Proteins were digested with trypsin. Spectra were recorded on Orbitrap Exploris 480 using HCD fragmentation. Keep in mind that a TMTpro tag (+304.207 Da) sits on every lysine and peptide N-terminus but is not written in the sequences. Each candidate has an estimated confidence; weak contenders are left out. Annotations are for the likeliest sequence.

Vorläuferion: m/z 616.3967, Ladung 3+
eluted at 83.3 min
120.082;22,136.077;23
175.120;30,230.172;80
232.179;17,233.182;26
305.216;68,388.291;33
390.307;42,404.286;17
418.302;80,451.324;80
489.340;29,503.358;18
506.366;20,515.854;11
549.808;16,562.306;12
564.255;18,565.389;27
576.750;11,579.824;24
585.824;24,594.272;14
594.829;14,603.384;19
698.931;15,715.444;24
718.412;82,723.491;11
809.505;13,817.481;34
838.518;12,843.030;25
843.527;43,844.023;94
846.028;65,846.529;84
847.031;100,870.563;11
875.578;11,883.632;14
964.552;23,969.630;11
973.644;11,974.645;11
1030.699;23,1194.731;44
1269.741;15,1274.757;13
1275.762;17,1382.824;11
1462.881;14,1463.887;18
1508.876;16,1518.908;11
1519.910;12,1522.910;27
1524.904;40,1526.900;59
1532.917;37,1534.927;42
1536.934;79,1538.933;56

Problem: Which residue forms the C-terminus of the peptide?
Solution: Lysine (K).

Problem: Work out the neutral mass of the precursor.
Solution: 1846.168 Da, found by subtracting 1.00728 from the m/z and multiplying the difference by 3.

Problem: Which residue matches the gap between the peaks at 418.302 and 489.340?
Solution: Delta = 71.038; match: alanine (A) (residue mass 71.037).

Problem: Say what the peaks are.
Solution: y1 = 451.324, y2 = 883.632, y3 = 1030.699, y3++ = 515.854, y4++ = 565.389, y7++ = 715.444, b1 = 418.302, b2 = 489.340, b3 = 603.384, b4 = 718.412, b5 = 817.481, b6 = 964.552, b7++ = 698.931, a1 = 390.307, imm. F = 120.082, intact tag = 305.216

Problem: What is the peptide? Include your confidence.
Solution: IANDVFKK
Match confidence: confident, 99%

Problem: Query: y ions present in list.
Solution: y1, y2, y3, y4 and y7.

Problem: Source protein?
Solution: Long-chain fatty acid transport protein 4 (Slc27a4, Q91VE0), residues 473 to 480.